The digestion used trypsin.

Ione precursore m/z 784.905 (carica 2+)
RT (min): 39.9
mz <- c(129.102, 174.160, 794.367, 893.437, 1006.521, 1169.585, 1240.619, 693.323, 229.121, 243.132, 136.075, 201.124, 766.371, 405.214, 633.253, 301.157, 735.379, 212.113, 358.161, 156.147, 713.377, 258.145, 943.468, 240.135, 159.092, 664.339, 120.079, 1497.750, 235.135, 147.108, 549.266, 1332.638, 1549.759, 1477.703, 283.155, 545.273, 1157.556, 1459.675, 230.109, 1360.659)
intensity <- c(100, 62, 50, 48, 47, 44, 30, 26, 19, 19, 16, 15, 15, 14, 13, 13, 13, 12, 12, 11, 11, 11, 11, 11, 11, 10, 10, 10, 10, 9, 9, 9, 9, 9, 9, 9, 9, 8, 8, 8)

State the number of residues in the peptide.
The peptide is 15 residues long.

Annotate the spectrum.
ion	m/z
y4	549.266
y6 +GS	693.323
y7 +T	794.367
y8 +V	893.437
y9 +L	1006.521
y10 +Y	1169.585
y11 +A	1240.619
b3 +VGT	258.145
b3-H2O	240.135
b6-H2O	545.273
a2	129.102
int VT	201.124
Imm-Y	136.075
Imm-W	159.092

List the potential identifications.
{"VGTAAYLVTGSWSEK": 0.98}

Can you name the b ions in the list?
b3.

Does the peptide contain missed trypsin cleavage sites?
No site was missed.